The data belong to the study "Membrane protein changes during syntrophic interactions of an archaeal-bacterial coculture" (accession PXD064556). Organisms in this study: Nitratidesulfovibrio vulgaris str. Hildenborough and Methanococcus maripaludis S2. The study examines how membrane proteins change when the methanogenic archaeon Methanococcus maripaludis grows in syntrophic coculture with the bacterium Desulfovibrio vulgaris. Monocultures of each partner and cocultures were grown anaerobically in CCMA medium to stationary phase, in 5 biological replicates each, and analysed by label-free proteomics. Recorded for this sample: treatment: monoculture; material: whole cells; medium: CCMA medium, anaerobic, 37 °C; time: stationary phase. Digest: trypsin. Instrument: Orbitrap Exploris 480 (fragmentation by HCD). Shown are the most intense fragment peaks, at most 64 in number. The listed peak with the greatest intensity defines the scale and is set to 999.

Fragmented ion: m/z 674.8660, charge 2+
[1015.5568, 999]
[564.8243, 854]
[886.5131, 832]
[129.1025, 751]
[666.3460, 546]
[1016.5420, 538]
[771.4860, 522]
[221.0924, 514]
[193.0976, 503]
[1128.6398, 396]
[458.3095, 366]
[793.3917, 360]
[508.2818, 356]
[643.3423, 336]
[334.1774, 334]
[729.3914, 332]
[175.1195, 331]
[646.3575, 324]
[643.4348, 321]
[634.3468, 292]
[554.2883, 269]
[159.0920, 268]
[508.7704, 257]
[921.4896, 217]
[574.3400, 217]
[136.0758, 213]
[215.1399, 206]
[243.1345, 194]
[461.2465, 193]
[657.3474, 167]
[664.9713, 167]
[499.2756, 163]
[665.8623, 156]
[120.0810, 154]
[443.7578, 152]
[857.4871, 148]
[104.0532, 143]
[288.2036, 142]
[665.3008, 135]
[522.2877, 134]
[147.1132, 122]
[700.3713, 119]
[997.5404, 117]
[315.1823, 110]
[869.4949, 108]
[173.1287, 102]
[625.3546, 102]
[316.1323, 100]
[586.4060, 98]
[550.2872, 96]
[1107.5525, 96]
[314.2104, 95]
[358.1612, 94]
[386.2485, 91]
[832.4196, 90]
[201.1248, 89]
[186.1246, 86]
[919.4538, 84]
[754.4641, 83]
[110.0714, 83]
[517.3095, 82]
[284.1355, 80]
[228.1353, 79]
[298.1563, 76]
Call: GYLEDQGKGIIR [99%]
Mods: none; Formula: C59H97N17O19; Precursor error: +2.1 ppm; Bond coverage: 9 of 11; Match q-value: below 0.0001
Fragment matches: 136.0758 [Imm-Y] | 175.1195 [y1+] | 186.1246 [internal GK] | 193.0976 [a2+] | 215.1399 [internal LE-CO] | 221.0924 [b2+] | 243.1345 [internal LE] | 288.2036 [y2+] | 334.1774 [b3+] | 358.1612 [internal LED] | 386.2485 [y7++] | 443.7578 [y8++] | 458.3095 [y4+] | 499.2756 [y9-H2O++] | 508.2818 [y9++] | 564.8243 [y10++] | 586.4060 [y5+] | 646.3575 [y11++] | 665.8623 [precursor-H2O++] | 754.4641 [y7-NH3+] | 771.4860 [y7+] | 869.4949 [y8-NH3+] | 886.5131 [y8+] | 997.5404 [y9-H2O+] | 1015.5568 [y9+] | 1128.6398 [y10+]